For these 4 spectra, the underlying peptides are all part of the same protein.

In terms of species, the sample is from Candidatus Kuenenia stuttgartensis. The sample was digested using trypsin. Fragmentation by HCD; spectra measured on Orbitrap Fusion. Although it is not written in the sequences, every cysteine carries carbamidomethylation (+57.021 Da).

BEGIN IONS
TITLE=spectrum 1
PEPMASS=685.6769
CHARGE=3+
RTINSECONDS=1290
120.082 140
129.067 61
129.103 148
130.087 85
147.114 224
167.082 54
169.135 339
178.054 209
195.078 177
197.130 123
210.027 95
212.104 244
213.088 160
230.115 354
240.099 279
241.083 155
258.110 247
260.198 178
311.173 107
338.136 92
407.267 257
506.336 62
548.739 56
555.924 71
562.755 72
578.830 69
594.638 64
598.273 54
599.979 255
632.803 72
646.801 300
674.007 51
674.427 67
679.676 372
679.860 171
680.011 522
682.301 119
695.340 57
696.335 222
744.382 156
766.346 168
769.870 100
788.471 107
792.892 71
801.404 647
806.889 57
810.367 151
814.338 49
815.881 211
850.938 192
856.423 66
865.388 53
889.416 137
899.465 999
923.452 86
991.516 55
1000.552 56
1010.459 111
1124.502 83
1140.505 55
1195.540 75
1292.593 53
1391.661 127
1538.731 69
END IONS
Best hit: QEPVNESDRPDNPAVFIK, 99%
Peak assignments: 120.082: Imm-F; 129.103: y_1-H2O; 130.087: y_1-NH3; 147.114: y_1; 169.135: internal PV-CO; 197.130: internal PV; 212.104: internal NP; 213.088: internal PD; 230.115: a_2; 240.099: b_2-H2O; 241.083: b_2-NH3; 258.110: b_2; 260.198: y_2; 311.173: internal PVN; 338.136: b_3-NH3; 407.267: y_3; 506.336: y_4; 578.830: y_10^2; 599.979: y_16^3; 674.427: y_6; 679.676: precursor-H2O^3; 679.860: y_12^2; 680.011: precursor-NH3^3; 682.301: b_12-H2O^2; 744.382: y_13^2; 766.346: b_7-H2O; 788.471: y_7; 792.892: y_14-NH3^2; 801.404: y_14^2; 815.881: b_15-H2O^2; 850.938: y_15^2; 889.416: b_16-H2O^2; 899.465: y_16^2; 1000.552: y_9

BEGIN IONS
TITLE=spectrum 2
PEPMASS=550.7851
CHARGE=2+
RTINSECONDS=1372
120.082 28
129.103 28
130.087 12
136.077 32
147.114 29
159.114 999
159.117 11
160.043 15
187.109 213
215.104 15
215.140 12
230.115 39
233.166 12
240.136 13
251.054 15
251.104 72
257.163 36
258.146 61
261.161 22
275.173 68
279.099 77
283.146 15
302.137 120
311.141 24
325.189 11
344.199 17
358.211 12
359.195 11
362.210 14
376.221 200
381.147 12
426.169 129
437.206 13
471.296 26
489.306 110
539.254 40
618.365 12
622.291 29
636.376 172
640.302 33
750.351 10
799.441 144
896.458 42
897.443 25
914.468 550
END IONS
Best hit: SVDYFLTQK, 99%
Peak assignments: 120.082: Imm-F; 129.103: y_1-H2O; 130.087: y_1-NH3; 136.077: Imm-Y; 147.114: y_1; 159.114: a_2; 187.109: b_2; 215.104: internal VD; 215.140: internal LT; 230.115: internal TQ; 233.166: internal FL-CO; 251.104: internal DY-CO; 257.163: y_2-H2O; 258.146: y_2-NH3; 261.161: internal FL; 275.173: y_2; 279.099: internal DY; 283.146: internal YF-CO; 302.137: b_3; 311.141: internal YF; 344.199: internal FLT-H2O; 358.211: y_3-H2O; 359.195: y_3-NH3; 362.210: internal FLT; 376.221: y_3; 426.169: internal DYF; 471.296: y_4-H2O; 489.306: y_4; 539.254: internal DYFL; 618.365: y_5-H2O; 636.376: y_5; 799.441: y_6; 896.458: y_7-H2O; 897.443: y_7-NH3; 914.468: y_7

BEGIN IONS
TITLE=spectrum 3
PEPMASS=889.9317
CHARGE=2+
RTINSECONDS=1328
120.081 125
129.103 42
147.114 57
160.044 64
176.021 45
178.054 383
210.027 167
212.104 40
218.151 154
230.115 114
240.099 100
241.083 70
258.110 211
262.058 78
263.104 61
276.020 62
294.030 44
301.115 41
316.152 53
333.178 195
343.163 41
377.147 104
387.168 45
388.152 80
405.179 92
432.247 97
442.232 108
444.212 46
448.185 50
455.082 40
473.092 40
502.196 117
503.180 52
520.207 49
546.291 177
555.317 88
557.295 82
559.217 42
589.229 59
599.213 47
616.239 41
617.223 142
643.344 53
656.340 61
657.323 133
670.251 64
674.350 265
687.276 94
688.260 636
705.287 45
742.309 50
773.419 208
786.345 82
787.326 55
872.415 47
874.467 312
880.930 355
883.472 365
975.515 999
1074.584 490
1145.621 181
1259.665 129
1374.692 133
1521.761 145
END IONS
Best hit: QEFDNAVTTVQNVDAK, 99%
Peak assignments: 120.081: Imm-F; 129.103: y_1-H2O; 147.114: y_1; 218.151: y_2; 230.115: a_2; 240.099: b_2-H2O; 241.083: b_2-NH3; 258.110: b_2; 263.104: internal FD; 301.115: internal DNA; 316.152: y_3-NH3; 333.178: y_3; 377.147: internal FDN; 387.168: b_3-H2O; 388.152: b_3-NH3; 405.179: b_3; 432.247: y_4; 448.185: internal FDNA; 502.196: b_4-H2O; 503.180: b_4-NH3; 520.207: b_4; 546.291: y_5; 616.239: b_5-H2O; 617.223: b_5-NH3; 656.340: y_6-H2O; 657.323: y_6-NH3; 674.350: y_6; 687.276: b_6-H2O; 688.260: b_6-NH3; 705.287: b_6; 773.419: y_7; 786.345: b_7-H2O; 787.326: b_7-NH3; 874.467: y_8; 880.930: precursor-H2O^2; 975.515: y_9; 1074.584: y_10; 1145.621: y_11; 1259.665: y_12; 1374.692: y_13; 1521.761: y_14

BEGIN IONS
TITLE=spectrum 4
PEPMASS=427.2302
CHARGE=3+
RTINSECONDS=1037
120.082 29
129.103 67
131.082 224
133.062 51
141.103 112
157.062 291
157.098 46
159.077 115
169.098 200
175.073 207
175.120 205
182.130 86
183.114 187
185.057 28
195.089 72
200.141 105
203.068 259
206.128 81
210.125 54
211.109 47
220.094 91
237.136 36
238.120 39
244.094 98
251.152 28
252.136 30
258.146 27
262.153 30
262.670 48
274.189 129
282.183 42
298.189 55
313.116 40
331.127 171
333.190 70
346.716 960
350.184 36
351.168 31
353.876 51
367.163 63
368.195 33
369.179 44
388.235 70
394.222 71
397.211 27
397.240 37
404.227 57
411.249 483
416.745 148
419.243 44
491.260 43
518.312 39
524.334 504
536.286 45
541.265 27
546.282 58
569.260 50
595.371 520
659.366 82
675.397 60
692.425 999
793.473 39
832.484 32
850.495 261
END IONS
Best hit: SDQVGTPAIHVR, 99%
Peak assignments: 129.103: internal VG-CO; 131.082: internal GT-CO; 141.103: internal PA-CO; 157.098: internal VG; 159.077: internal GT; 169.098: internal PA; 175.073: a_2; 175.120: y_1; 185.057: b_2-H2O; 203.068: b_2; 206.128: y_3^2; 237.136: internal HV; 244.094: internal DQ; 251.152: internal IH; 258.146: internal VGT; 262.670: y_4^2; 274.189: y_2; 282.183: internal PAI; 298.189: y_5^2; 313.116: b_3-H2O; 331.127: b_3; 346.716: y_6^2; 388.235: y_7-H2O^2; 394.222: y_3-NH3; 397.240: y_7^2; 411.249: y_3; 416.745: y_8-H2O^2; 419.243: internal PAIH; 518.312: internal PAIHV; 524.334: y_4; 595.371: y_5; 675.397: y_6-NH3; 692.425: y_6; 793.473: y_7; 832.484: y_8-H2O; 850.495: y_8

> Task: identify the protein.
Similar to ResB-like c-type cytochrome synthesis protein (resB, Q1PZJ2, Kuenenia stuttgartiensis).

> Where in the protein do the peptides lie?
SVDYFLTQK (161-169), QEPVNESDRPDNPAVFIK (246-263), QEFDNAVTTVQNVDAK (302-317), SDQVGTPAIHVR (483-494).

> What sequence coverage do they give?
The coverage comes to 55 of 629 residues, or 9%.